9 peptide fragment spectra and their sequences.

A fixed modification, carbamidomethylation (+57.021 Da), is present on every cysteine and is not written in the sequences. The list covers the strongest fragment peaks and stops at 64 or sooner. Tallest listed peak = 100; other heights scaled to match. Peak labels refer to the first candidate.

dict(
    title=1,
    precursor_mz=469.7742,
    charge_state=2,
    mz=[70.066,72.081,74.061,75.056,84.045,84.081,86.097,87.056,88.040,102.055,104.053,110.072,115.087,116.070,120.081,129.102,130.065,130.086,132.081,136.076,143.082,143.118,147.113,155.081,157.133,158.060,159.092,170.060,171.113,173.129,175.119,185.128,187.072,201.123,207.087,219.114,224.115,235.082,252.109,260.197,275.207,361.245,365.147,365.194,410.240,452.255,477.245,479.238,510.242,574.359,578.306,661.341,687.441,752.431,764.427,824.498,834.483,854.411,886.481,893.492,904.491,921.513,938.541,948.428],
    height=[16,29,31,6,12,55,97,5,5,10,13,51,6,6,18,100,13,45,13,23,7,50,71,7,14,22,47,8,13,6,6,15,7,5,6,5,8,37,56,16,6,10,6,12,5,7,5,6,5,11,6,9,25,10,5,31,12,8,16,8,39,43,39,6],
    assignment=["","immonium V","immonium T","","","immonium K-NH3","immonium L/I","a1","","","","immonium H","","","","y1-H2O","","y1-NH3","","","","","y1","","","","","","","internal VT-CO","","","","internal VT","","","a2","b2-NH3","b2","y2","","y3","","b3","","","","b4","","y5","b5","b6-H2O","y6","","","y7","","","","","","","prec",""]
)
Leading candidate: NHLNVTLK
Conf.: 0.99
Theoretical neutral mass: 937.5345 Da; Precursor neutral mass: 937.534 Da

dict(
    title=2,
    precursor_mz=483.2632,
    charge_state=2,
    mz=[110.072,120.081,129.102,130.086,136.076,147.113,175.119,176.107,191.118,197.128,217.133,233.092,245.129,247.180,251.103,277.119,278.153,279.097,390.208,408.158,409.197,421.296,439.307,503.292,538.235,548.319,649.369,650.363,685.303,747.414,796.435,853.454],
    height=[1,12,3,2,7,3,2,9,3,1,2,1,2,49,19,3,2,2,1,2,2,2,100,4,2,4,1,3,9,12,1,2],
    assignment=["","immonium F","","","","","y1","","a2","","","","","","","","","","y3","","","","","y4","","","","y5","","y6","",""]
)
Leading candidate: AFPFLSQR
Conf.: 0.90
Theoretical neutral mass: 964.5131 Da; Precursor neutral mass: 964.512 Da

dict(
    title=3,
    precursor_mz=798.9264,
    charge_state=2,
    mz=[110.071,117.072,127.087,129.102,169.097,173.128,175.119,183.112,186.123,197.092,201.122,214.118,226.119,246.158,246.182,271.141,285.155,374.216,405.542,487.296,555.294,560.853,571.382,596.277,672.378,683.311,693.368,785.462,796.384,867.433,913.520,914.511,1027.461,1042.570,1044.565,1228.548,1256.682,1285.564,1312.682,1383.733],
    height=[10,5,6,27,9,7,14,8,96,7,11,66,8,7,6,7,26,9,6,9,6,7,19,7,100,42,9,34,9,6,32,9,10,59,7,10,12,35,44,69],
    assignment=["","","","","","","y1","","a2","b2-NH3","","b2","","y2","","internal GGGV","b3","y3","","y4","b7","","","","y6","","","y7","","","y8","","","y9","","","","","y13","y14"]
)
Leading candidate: NVAGGGVEQIGQLQAR
Conf.: 0.99
Theoretical neutral mass: 1595.8380 Da; Precursor neutral mass: 1595.838 Da

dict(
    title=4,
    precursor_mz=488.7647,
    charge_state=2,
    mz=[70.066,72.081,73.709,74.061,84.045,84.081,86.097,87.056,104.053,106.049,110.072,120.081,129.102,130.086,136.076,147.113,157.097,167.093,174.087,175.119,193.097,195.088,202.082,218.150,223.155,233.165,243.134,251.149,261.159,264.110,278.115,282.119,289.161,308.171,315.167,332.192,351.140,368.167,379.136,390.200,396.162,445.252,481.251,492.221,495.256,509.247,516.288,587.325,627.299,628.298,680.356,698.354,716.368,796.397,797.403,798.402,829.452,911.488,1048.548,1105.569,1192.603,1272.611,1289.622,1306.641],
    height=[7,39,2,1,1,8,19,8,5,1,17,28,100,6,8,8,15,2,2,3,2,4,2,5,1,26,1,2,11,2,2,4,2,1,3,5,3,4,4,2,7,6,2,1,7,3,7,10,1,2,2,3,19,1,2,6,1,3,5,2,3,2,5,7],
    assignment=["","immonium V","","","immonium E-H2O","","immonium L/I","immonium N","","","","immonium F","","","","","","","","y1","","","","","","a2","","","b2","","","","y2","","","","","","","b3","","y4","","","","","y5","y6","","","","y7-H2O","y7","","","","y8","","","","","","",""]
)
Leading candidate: FLEAAGVNR
Conf.: 0.99
Theoretical neutral mass: 975.5138 Da; Precursor neutral mass: 975.515 Da

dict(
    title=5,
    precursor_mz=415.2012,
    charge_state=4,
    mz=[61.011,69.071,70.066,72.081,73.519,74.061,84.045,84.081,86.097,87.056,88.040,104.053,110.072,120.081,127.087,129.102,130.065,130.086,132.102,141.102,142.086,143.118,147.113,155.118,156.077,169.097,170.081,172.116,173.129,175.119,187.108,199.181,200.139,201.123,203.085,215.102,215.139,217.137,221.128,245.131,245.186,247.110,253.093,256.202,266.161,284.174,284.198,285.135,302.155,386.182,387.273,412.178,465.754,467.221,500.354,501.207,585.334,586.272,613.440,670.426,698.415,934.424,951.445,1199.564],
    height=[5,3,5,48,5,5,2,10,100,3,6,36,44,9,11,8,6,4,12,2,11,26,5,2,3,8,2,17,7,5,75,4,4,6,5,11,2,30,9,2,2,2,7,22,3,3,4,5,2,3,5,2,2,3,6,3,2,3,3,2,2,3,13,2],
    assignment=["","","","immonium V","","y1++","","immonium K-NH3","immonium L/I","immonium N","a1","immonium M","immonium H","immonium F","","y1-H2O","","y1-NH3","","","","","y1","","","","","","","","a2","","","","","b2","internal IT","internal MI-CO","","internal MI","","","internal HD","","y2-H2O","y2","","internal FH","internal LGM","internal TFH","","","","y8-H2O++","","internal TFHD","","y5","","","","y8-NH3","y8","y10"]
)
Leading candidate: DVMITFHDLGMNHK
Conf.: 0.90
Theoretical neutral mass: 1656.7752 Da; Precursor neutral mass: 1656.776 Da

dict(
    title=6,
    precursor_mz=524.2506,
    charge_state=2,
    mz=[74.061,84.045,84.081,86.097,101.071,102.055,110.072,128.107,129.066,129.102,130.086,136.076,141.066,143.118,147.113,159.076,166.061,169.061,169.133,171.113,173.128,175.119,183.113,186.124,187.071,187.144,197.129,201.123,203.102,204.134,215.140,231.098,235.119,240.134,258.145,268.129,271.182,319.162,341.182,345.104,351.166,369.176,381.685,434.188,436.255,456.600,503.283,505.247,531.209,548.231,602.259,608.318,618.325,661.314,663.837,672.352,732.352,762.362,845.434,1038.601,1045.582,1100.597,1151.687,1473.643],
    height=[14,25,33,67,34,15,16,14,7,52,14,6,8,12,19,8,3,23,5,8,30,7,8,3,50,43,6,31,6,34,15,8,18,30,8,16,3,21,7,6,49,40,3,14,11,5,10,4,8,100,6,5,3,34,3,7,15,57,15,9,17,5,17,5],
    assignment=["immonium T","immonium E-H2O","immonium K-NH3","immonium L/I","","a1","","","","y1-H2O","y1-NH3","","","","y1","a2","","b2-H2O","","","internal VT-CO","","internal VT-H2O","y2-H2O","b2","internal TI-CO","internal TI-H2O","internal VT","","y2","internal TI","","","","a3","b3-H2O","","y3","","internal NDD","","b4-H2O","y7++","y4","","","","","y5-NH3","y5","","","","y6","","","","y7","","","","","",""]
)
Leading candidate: EGVTINDDGK
Conf.: 0.99
Theoretical neutral mass: 1046.4880 Da; Precursor neutral mass: 1046.487 Da

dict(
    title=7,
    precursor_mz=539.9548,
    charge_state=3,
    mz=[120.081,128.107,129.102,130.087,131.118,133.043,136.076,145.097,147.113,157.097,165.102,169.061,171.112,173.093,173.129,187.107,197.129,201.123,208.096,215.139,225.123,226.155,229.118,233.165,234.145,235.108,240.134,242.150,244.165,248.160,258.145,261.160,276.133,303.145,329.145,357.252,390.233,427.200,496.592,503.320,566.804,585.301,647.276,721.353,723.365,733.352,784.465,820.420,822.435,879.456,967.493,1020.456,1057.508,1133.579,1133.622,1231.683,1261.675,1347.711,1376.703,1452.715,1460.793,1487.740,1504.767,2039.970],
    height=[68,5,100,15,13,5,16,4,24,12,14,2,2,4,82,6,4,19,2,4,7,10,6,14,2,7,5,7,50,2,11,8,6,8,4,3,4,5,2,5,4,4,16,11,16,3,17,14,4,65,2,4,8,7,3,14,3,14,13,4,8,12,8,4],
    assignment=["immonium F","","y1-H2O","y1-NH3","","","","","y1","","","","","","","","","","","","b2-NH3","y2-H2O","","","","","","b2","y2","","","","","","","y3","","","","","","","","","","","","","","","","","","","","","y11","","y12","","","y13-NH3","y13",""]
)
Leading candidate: LQDNGSKFEEIIPK
Conf.: 0.90
Theoretical neutral mass: 1616.8410 Da; Precursor neutral mass: 1616.843 Da

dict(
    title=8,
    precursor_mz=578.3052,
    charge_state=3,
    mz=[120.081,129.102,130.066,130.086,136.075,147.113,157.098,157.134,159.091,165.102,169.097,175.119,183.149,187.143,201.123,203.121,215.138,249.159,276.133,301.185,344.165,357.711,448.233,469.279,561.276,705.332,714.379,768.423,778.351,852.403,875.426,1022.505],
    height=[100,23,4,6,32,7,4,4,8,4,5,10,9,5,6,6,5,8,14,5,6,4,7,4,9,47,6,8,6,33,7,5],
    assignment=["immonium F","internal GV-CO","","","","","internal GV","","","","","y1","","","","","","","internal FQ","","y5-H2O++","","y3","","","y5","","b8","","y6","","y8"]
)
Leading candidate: IGVQEALGLFQECLR
Conf.: 0.90
Theoretical neutral mass: 1731.8978 Da; Precursor neutral mass: 1731.894 Da

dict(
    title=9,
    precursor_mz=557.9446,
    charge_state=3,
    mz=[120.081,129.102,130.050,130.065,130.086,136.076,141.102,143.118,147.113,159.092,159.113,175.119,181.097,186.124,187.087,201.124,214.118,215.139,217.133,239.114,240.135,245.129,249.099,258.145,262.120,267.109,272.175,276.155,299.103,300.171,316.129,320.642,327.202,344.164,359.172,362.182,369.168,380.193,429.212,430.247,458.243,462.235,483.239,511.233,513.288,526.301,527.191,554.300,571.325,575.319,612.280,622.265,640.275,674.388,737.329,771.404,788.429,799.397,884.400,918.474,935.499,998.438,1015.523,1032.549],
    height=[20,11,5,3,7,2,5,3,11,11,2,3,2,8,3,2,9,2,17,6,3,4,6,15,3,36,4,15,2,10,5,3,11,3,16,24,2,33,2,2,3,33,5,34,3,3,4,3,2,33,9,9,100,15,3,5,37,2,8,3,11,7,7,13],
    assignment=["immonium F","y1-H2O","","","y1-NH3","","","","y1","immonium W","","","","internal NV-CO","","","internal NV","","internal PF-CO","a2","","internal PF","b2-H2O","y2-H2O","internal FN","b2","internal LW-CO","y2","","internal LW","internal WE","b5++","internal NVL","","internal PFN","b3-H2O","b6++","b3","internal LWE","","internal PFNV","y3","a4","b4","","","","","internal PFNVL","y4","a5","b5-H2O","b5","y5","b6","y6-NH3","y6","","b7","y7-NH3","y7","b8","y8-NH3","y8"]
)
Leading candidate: HELMEPFNVLWEK
Conf.: 0.99
Theoretical neutral mass: 1670.8127 Da; Precursor neutral mass: 1670.812 Da

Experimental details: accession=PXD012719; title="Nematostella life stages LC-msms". Sample species: Nematostella vectensis. For digestion, trypsin was used. Data were collected on Q Exactive. These are deconvoluted peaks, so an ion of higher charge, the precursor included, can appear at its 1+ m/z.